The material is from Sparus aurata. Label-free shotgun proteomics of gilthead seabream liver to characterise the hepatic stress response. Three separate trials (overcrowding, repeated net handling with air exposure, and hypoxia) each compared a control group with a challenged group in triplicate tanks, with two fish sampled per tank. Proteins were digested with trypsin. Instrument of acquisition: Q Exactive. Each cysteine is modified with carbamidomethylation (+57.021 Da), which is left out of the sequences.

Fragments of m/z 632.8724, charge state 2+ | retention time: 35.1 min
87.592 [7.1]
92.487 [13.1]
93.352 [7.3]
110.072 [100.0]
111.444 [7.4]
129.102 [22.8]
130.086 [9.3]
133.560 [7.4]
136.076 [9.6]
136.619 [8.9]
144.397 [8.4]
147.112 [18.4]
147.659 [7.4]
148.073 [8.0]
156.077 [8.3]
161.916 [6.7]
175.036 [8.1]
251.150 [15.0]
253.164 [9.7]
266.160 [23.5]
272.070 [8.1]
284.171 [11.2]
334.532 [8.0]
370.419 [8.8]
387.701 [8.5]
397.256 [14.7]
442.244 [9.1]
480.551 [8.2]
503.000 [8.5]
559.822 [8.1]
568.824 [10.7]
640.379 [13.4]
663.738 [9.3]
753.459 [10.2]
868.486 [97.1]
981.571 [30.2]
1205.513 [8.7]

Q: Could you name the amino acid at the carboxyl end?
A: It is lysine (K).

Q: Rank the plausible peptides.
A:
1. IRQELLDIHK - 99%

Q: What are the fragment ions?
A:
Imm-H: 110.072
y1-H2O: 129.102
y1-NH3: 130.086
y1: 147.112
int IH: 251.150
b2-NH3: 253.164
y2-H2O: 266.160
y2: 284.171
y3: 397.256
b9²⁺: 559.822
b5: 640.379
b6: 753.459
b7: 868.486
b8: 981.571